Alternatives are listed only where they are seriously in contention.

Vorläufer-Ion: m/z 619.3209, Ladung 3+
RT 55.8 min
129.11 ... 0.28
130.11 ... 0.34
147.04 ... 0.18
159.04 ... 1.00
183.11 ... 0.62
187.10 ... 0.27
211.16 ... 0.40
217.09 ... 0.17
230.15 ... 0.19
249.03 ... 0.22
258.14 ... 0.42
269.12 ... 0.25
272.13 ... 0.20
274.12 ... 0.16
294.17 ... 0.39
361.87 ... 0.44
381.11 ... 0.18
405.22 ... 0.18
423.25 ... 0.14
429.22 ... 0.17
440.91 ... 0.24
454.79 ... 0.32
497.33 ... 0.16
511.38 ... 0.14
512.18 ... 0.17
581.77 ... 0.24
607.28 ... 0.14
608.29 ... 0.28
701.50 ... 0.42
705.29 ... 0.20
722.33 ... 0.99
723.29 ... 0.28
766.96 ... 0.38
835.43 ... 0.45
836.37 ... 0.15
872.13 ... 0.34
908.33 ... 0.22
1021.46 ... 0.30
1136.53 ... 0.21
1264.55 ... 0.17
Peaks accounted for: [(147.04, "y1"), (294.17, "y2"), (423.25, "y3"), (608.29, "y5"), (722.33, "y6"), (361.87, "y6++"), (835.43, "y7"), (1136.53, "y9"), (1264.55, "y10"), (701.50, "y11++"), (766.96, "y12++"), (872.13, "y14++"), (581.77, "y14+++"), (211.16, "b2"), (129.11, "y1-H2O"), (405.22, "y3-H2O"), (705.29, "y6-NH3"), (183.11, "a2"), (511.38, "y8++ or b8++"), (1021.46, "y8 or b8"), (159.04, "W immonium"), (723.29, "y6 isotope"), (836.37, "y7 isotope")]
Match: LPIMHQDWLNGKEFK
Probability correct: 99%
Modified residues: none | Elemental formula: C86H130N22O22S | Mass error: -2.3 ppm | Backbone bonds with an ion: 12 of 14 | Specificity: one end was not made by the enzyme | Order taken from the database: D7-W8, G11-K12

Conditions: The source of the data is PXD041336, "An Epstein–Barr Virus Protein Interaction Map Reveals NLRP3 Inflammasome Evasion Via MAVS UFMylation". Sampled organism(s): Homo sapiens. Affinity purification–mass spectrometry map of Epstein–Barr virus protein interactions in B cells undergoing lytic EBV replication. Each of 78 P3HR-1 Burkitt lymphoma cell lines expresses one doxycycline-inducible HA-tagged EBV ORF bait; lytic replication is induced and bait complexes are anti-HA purified and compared across baits to define high-confidence interactors. Sample details: strain: P3HR-1 ZHT/RHT (Burkitt lymphoma B cell line, type II EBV); material: cells; genotype: doxycycline-inducible HA-tagged EBV ORF; treatment: lytic induction (4-hydroxytamoxifen 400 nM and sodium butyrate 500 µM) plus doxycycline 5 µg/ml bait induction; time: 24 h lytic induction, 15 h doxycycline; medium: RPMI-1640 with 10% FBS; extract: anti-HA affinity purification, HA peptide elution. The proteins underwent trypsin digestion. The peptide ions were fragmented by HCD; the mass spectrometer was Orbitrap Fusion Lumos. MS2 resolution: low (0.5 m/z tolerance).